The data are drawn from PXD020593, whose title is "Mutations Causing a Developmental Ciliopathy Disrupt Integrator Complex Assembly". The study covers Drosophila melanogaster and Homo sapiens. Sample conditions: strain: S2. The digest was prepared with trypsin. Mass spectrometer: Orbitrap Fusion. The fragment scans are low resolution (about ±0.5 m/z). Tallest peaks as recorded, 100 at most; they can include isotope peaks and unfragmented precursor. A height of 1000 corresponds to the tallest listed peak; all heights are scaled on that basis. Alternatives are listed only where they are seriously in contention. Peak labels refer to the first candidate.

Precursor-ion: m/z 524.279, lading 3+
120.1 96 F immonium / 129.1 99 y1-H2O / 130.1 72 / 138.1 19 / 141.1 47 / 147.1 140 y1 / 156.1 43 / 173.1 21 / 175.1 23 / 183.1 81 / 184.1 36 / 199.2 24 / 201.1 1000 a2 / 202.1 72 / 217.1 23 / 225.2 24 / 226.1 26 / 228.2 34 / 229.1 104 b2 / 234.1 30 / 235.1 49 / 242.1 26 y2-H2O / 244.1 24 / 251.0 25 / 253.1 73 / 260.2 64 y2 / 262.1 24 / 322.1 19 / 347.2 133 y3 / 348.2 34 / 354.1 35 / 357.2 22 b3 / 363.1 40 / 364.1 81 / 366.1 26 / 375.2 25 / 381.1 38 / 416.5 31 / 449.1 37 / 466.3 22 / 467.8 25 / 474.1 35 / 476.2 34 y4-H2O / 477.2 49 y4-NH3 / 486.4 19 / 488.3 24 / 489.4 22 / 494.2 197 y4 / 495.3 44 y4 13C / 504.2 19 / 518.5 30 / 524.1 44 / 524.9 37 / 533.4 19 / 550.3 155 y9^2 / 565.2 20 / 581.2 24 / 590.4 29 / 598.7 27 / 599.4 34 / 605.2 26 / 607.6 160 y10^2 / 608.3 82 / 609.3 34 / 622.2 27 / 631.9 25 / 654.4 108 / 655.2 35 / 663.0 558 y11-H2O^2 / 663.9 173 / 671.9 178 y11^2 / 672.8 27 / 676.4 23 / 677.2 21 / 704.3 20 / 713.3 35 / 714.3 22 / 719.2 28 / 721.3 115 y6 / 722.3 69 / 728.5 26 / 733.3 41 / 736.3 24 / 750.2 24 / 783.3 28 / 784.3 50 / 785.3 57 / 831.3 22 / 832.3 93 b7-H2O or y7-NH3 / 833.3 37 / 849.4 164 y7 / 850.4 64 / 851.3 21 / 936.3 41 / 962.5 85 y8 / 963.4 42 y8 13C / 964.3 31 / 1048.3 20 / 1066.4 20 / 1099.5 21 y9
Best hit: DLQDHIQNLFSLK
P(correct): 0.99
Modified residues: none; Monoisotopic mass: 1569.8151 Da; Bonds covered: 10 of 12; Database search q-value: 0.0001; Residues whose order the peaks leave open: D1-L2, N8-L9